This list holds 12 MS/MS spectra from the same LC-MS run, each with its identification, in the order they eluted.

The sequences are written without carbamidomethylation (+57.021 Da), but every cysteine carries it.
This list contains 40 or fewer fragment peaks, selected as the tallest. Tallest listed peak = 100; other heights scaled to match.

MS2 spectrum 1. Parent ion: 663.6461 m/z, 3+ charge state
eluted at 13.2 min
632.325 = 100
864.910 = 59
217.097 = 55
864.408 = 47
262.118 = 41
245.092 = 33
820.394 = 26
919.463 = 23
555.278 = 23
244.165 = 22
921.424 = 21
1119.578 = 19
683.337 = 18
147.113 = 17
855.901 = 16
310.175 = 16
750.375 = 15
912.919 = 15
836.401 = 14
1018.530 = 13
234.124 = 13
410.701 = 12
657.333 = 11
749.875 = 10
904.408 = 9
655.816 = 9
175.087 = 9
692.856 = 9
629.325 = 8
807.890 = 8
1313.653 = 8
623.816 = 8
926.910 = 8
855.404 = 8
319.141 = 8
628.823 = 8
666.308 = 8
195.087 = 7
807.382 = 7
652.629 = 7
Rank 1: FNGGDNAGHTVVHQGSTYK
Conf.: 0.99
Interpreted peaks:
| m/z | ion |
|---|---|
| 147.11 | y1 |
| 310.18 | y2 |
| 555.28 | y5 |
| 683.34 | y6 |
| 820.39 | y7 |
| 410.70 | y7(2+) |
| 919.46 | y8 |
| 1018.53 | y9 |
| 1119.58 | y10 |
| 628.82 | y11(2+) |
| 1313.65 | y12 |
| 657.33 | y12(2+) |
| 692.86 | y13(2+) |
| 749.88 | y14(2+) |
| 807.38 | y15(2+) |
| 864.41 | y17(2+) |
| 921.42 | y18(2+) |
| 262.12 | b2 |
| 319.14 | b3 |
| 666.31 | y6-17 |
| 855.40 | y17-18(2+) |
| 855.90 | y17-17(2+) |
| 245.09 | b2-17 |
| 234.12 | a2 |
| 195.09 | GH internal |
| 629.33 | y11(2+) iso1 |
| 750.38 | y14(2+) iso1 |
| 807.89 | y15(2+) iso1 |
| 864.91 | y17(2+) iso1 |

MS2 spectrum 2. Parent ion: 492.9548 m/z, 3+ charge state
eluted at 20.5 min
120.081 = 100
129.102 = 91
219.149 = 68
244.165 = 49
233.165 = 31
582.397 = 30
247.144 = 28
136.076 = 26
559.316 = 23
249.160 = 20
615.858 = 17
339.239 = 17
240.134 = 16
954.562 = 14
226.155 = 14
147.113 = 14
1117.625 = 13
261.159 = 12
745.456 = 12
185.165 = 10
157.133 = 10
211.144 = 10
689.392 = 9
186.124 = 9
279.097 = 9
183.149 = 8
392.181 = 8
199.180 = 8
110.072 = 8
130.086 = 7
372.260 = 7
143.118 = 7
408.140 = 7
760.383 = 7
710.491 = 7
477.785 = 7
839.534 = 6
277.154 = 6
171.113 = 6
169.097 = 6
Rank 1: VFIYDEKPIKPK
Conf.: 0.99
Interpreted peaks:
| m/z | ion |
|---|---|
| 147.11 | y1 |
| 244.17 | y2 |
| 372.26 | y3 |
| 582.40 | y5 |
| 710.49 | y6 |
| 839.53 | y7 |
| 954.56 | y8 |
| 477.79 | y8(2+) |
| 1117.63 | y9 |
| 559.32 | y9(2+) |
| 615.86 | y10(2+) |
| 689.39 | y11(2+) |
| 247.14 | b2 |
| 129.10 | y1-18 |
| 130.09 | y1-17 |
| 226.16 | y2-18 |
| 219.15 | a2 |
| 183.15 | PI-28 internal |
| 211.14 | PI internal |
| 233.17 | FI-28 internal |
| 249.16 | IY-28 internal |
| 261.16 | FI internal |
| 277.15 | IY internal |
| 279.10 | YD internal |
| 339.24 | KPI internal |
| 392.18 | IYD internal |
| 408.14 | YDE internal |
| 120.08 | Imm-F |
| 136.08 | Imm-Y |

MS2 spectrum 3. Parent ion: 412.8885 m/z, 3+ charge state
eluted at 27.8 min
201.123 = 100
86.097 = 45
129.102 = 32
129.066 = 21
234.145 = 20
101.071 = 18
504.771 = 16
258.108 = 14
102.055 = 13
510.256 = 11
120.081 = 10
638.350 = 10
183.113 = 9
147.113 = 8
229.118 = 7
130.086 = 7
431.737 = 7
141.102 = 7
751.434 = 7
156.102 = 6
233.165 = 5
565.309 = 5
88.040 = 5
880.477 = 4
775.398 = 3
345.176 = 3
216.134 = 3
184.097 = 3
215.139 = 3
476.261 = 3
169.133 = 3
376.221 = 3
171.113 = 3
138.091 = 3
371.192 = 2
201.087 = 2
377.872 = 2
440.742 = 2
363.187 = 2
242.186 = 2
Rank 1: DLGAEIKFESK
Conf.: 0.99
Interpreted peaks:
| m/z | ion |
|---|---|
| 147.11 | y1 |
| 234.15 | y2 |
| 363.19 | y3 |
| 510.26 | y4 |
| 638.35 | y5 |
| 751.43 | y6 |
| 376.22 | y6(2+) |
| 880.48 | y7 |
| 440.74 | y7(2+) |
| 476.26 | y8(2+) |
| 504.77 | y9(2+) |
| 229.12 | b2 |
| 129.10 | y1-18 |
| 130.09 | y1-17 |
| 216.13 | y2-18 |
| 345.18 | y3-18 |
| 431.74 | y7-18(2+) |
| 88.04 | a1 |
| 201.12 | a2 |
| 101.07 | GA-28 internal |
| 129.07 | GA internal |
| 171.11 | LG internal |
| 201.09 | AE internal |
| 242.19 | IK internal |
| 258.11 | GAE internal |
| 371.19 | LGAE internal |
| 86.10 | Imm-L/I |
| 102.06 | Imm-E |
| 120.08 | Imm-F |

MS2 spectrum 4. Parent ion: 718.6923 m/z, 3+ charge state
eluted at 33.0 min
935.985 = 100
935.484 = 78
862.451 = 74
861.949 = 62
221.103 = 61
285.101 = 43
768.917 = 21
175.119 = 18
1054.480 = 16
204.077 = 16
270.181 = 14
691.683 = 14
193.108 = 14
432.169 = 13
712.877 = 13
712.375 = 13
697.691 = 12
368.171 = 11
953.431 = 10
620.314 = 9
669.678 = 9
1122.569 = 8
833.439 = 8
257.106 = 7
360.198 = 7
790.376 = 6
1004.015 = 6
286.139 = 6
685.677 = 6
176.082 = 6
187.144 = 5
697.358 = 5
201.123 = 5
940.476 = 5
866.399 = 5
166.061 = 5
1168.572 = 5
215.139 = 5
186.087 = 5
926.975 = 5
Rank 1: M[+15.9949]HFGELGNISYLRPNYAR
Conf.: 0.90
Interpreted peaks:
| m/z | ion |
|---|---|
| 175.12 | y1 |
| 620.31 | y5 |
| 712.38 | y12(2+) |
| 768.92 | y13(2+) |
| 833.44 | y14(2+) |
| 861.95 | y15(2+) |
| 935.48 | y16(2+) |
| 1004.02 | y17(2+) |
| 669.68 | y17(3+) |
| 285.10 | b2 |
| 432.17 | b3 |
| 1122.57 | y9-17 |
| 926.98 | y16-17(2+) |
| 221.10 | b2-64 |
| 368.17 | b3-64 |
| 257.11 | a2 |
| 697.36 | prec-64(3+) |
| 697.69 | prec-64(3+) iso1 |
| 712.88 | y12(2+) iso1 |
| 862.45 | y15(2+) iso1 |
| 935.99 | y16(2+) iso1 |
Probably co-isolated: VGLITSYEVDGQR/2 at m/z 718.87, with b3 270.18, y3 360.20, y7 866.40, y8 953.43, y9 1054.48

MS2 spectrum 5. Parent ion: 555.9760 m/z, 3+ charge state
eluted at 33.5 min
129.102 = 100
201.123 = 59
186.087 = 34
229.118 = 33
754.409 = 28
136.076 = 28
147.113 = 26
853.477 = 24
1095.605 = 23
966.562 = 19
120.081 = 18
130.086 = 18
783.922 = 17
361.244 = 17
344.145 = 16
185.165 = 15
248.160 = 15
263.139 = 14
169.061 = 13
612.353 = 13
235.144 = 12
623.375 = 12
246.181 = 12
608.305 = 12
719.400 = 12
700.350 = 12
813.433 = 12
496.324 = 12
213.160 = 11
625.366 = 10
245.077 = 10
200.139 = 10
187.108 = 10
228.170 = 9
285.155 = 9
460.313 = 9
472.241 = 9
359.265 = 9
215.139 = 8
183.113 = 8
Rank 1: VEDVKEIVEEHLVK
Conf.: 0.99
Interpreted peaks:
| m/z | ion |
|---|---|
| 147.11 | y1 |
| 246.18 | y2 |
| 359.27 | y3 |
| 496.32 | y4 |
| 625.37 | y5 |
| 754.41 | y6 |
| 853.48 | y7 |
| 966.56 | y8 |
| 1095.61 | y9 |
| 612.35 | y10(2+) |
| 719.40 | y12(2+) |
| 783.92 | y13(2+) |
| 229.12 | b2 |
| 344.15 | b3 |
| 700.35 | b6 |
| 813.43 | b7 |
| 129.10 | y1-18 |
| 130.09 | y1-17 |
| 228.17 | y2-18 |
| 201.12 | a2 |
| 185.17 | IV-28 internal |
| 213.16 | IV internal |
| 245.08 | ED internal |
| 472.24 | EDVK internal |
Probably co-isolated: GQVLAKPGSIKPHTYFEAQVYVLTK/5 at m/z 555.71, with b2 186.09, y2 248.16, b3 285.16, y3 361.24, y4 460.31, y5 623.38

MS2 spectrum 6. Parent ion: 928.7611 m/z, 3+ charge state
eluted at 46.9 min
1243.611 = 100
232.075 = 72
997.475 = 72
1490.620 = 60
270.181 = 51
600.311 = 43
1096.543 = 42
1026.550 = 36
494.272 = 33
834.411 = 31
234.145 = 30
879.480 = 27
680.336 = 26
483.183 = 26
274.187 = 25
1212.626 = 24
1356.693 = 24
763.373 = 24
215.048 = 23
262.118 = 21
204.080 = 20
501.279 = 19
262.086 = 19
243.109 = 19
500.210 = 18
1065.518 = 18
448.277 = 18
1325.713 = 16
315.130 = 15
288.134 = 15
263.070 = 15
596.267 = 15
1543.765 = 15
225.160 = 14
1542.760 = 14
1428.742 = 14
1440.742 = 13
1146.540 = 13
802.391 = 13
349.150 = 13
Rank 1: ACFNYALDM[+15.9949]NQDLWFSTKDTISK
Conf.: 0.90
Interpreted peaks:
| m/z | ion |
|---|---|
| 234.15 | y2 |
| 448.28 | y4 |
| 879.48 | y8 |
| 1026.55 | y9 |
| 1212.63 | y10 |
| 1325.71 | y11 |
| 1440.74 | y12 |
| 1146.54 | y19(2+) |
| 232.08 | b2 |
| 204.08 | a2 |
| 349.15 | NYA internal |

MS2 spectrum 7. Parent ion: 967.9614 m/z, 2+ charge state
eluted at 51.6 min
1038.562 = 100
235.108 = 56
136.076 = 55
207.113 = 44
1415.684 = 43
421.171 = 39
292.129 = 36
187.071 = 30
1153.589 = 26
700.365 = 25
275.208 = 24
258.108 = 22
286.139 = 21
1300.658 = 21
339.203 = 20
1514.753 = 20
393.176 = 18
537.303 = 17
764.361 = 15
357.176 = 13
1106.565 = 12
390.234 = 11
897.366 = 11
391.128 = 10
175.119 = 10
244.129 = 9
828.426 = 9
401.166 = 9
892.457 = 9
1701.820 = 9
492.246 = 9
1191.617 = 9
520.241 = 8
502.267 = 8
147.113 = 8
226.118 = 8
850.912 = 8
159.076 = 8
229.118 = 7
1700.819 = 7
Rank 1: YAGEVDFDPLQYFDKK
Conf.: 0.99
Interpreted peaks:
| m/z | ion |
|---|---|
| 147.11 | y1 |
| 275.21 | y2 |
| 390.23 | y3 |
| 537.30 | y4 |
| 700.37 | y5 |
| 828.43 | y6 |
| 1038.56 | y8 |
| 1153.59 | y9 |
| 1300.66 | y10 |
| 1415.68 | y11 |
| 1514.75 | y12 |
| 1700.82 | y14 |
| 850.91 | y14(2+) |
| 235.11 | b2 |
| 292.13 | b3 |
| 421.17 | b4 |
| 520.24 | b5 |
| 897.37 | b8 |
| 207.11 | a2 |
| 393.18 | a4 |
| 492.25 | a5 |
| 159.08 | GE-28 internal |
| 187.07 | GE internal |
| 229.12 | EV internal |
| 244.13 | DK internal |
| 258.11 | AGE internal |
| 286.14 | GEV internal |
| 339.20 | PLQ internal |
| 357.18 | AGEV internal |
| 401.17 | GEVD internal |
| 502.27 | PLQY internal |
| 764.36 | PLQYFD internal |
| 136.08 | Imm-Y |
| 1701.82 | y14 iso1 |

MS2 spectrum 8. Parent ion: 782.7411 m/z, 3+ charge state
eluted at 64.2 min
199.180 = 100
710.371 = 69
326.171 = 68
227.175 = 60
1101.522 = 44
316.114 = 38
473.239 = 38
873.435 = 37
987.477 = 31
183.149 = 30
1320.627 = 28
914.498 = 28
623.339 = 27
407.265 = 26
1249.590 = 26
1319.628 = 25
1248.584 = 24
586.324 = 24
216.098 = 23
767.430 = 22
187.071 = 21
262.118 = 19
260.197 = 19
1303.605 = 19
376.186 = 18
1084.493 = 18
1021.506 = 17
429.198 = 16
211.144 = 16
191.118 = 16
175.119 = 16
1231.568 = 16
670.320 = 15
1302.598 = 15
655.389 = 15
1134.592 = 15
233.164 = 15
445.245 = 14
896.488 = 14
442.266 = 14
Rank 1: LISQPIDFIAFNNYSSEFIK
Conf.: 0.99
Interpreted peaks:
| m/z | ion |
|---|---|
| 260.20 | y2 |
| 407.27 | y3 |
| 623.34 | y5 |
| 710.37 | y6 |
| 873.44 | y7 |
| 987.48 | y8 |
| 1101.52 | y9 |
| 1248.58 | y10 |
| 1319.63 | y11 |
| 227.18 | b2 |
| 442.27 | b4 |
| 767.43 | b7 |
| 914.50 | b8 |
| 1084.49 | y9-17 |
| 1231.57 | y10-17 |
| 1302.60 | y11-17 |
| 896.49 | b8-18 |
| 199.18 | a2 |
| 183.15 | PI-28 internal |
| 211.14 | PI internal |
| 216.10 | SQ internal |
| 262.12 | FN internal |
| 326.17 | PID internal |
| 376.19 | IDF internal |
| 473.24 | PIDF internal |
| 586.32 | PIDFI internal |
| 1249.59 | y10 iso1 |
| 1303.61 | y11-17 iso1 |
| 1320.63 | y11 iso1 |

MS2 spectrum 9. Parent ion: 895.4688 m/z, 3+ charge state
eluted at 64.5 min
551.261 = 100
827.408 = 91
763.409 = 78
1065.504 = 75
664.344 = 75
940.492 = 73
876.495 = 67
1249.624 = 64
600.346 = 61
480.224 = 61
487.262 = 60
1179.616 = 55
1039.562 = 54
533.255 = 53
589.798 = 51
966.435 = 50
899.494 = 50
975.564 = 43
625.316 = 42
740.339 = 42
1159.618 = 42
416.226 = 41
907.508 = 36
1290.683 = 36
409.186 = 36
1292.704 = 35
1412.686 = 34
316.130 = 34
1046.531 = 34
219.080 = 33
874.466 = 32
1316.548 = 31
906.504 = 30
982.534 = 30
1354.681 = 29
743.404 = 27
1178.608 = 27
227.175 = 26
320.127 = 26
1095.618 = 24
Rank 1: [-17.0265]-QIRPM[+15.9949]DPEVLAYILM[+15.9949]GVSHTTGIK
Conf.: 0.90
Interpreted peaks:
| m/z | ion |
|---|---|
| 743.40 | y7 |
| 899.49 | y9 |
| 1046.53 | y10 |
| 1159.62 | y11 |
| 625.32 | b5 |
| 740.34 | b6 |
| 966.44 | b8 |
| 1065.50 | b9 |
| 533.26 | b9(2+) |
| 589.80 | b10(2+) |
| 1249.62 | b11 |
| 1412.69 | b12 |
| 982.53 | y10-64 |
| 1095.62 | y11-64 |

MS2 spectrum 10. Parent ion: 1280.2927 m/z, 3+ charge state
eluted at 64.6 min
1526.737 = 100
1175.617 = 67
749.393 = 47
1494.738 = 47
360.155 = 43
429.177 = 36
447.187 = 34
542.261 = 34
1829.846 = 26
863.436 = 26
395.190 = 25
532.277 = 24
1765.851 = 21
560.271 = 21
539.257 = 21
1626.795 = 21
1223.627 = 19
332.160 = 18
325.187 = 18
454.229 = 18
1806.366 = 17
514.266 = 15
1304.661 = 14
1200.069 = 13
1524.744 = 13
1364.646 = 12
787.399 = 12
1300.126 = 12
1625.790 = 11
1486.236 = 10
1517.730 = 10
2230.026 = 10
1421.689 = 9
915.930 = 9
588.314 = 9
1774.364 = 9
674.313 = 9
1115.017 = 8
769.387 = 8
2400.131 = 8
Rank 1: NLPDFSLPNLESLGLGNIDGM[+15.9949]TGYEPSKNPLGSYGR
Conf.: 0.90
Interpreted peaks:
| m/z | ion |
|---|---|
| 539.26 | y5 |
| 749.39 | y7 |
| 863.44 | y8 |
| 1175.62 | y11 |
| 588.31 | y11(2+) |
| 1304.66 | y12 |
| 1524.74 | y14 |
| 1625.79 | y15 |
| 1829.85 | y17 |
| 1115.02 | y21(2+) |
| 1200.07 | y23(2+) |
| 1300.13 | y25(2+) |
| 1364.65 | y26(2+) |
| 1526.74 | y29(2+) |
| 1626.80 | y31(2+) |
| 1806.37 | y34(2+) |
| 325.19 | b3 |
| 674.31 | b6 |
| 787.40 | b7 |
| 1765.85 | y17-64 |
| 1494.74 | y29-64(2+) |
| 1517.73 | y29-18(2+) |
| 1774.36 | y34-64(2+) |
| 769.39 | b7-18 |
| 360.16 | PDF internal |
| 447.19 | PDFS internal |
| 454.23 | PNLE internal |
| 560.27 | PDFSL internal |

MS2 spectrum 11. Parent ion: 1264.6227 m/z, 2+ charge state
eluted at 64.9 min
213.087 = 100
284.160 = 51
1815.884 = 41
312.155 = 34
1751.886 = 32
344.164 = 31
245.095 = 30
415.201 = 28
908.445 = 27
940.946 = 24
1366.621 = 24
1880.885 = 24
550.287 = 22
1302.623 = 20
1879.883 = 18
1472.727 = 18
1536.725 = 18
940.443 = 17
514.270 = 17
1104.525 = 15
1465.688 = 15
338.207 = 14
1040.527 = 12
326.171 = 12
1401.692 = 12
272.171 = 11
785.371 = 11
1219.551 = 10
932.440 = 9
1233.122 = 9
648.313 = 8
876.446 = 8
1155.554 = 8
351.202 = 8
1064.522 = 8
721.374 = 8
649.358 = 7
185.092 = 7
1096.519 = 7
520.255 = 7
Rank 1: [-17.0265]-QILPDVPM[+15.9949]VAVFDTAFHQTM[+15.9949]PR
Conf.: 0.99
Interpreted peaks:
| m/z | ion |
|---|---|
| 272.17 | y2 |
| 520.26 | y4 |
| 648.31 | y5 |
| 785.37 | y6 |
| 932.44 | y7 |
| 1104.53 | y9 |
| 1219.55 | y10 |
| 1366.62 | y11 |
| 1465.69 | y12 |
| 1536.73 | y13 |
| 1879.88 | y16 |
| 940.44 | y16(2+) |
| 338.21 | b3 |
| 550.29 | b5 |
| 649.36 | b6 |
| 721.37 | y6-64 |
| 1040.53 | y9-64 |
| 1155.55 | y10-64 |
| 1302.62 | y11-64 |
| 1401.69 | y12-64 |
| 1472.73 | y13-64 |
| 1815.88 | y16-64 |
| 908.45 | y16-64(2+) |
| 312.16 | PDV internal |
| 326.17 | LPD internal |
| 344.16 | VPM[+15.9949] internal |
| 415.20 | PM[+15.9949]VA internal |
| 514.27 | PM[+15.9949]VAV internal |
| 940.95 | y16(2+) iso1 |
| 1880.89 | y16 iso1 |

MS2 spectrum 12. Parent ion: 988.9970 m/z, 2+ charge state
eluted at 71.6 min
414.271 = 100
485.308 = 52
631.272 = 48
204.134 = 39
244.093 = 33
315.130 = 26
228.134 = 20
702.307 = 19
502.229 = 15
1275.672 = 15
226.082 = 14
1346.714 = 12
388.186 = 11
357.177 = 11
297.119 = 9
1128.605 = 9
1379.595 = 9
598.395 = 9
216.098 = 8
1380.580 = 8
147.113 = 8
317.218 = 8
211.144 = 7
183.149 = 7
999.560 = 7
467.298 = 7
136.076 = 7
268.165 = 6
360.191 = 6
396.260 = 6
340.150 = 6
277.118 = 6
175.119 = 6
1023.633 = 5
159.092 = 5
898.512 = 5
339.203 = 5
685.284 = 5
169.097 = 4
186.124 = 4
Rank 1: [-17.0265]-QYINEAFETNWIAPLGK
Conf.: 0.99
Interpreted peaks:
| m/z | ion |
|---|---|
| 147.11 | y1 |
| 204.13 | y2 |
| 317.22 | y3 |
| 414.27 | y4 |
| 485.31 | y5 |
| 598.40 | y6 |
| 898.51 | y8 |
| 999.56 | y9 |
| 1128.61 | y10 |
| 1275.67 | y11 |
| 1346.71 | y12 |
| 388.19 | b3 |
| 502.23 | b4 |
| 631.27 | b5 |
| 702.31 | b6 |
| 1379.60 | b11 |
| 186.12 | y2-18 |
| 396.26 | y4-18 |
| 685.28 | b6-17 |
| 360.19 | a3 |
| 169.10 | AP internal |
| 183.15 | PL-28 internal |
| 211.14 | PL internal |
| 216.10 | TN internal |
| 226.08 | NE-18 internal |
| 228.13 | IN internal |
| 244.09 | NE internal |
| 268.17 | PLG internal |
| 277.12 | FE internal |
| 297.12 | NEA-18 internal |
| 315.13 | NEA internal |
| 339.20 | APLG internal |
| 357.18 | INE internal |
| 136.08 | Imm-Y |
| 159.09 | Imm-W |

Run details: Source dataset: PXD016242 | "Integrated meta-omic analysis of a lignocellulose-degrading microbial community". The sample: organism: SEM1b microbial consortium (Ruminiclostridium thermocellum, Coprothermobacter proteolyticus, Methanothermobacter thermautotrophicus and others); material: cells from culture; medium: spruce cellulose medium; time: 23 h. Digestion protease: trypsin. Precursors were fragmented using HCD; instrument: Q Exactive.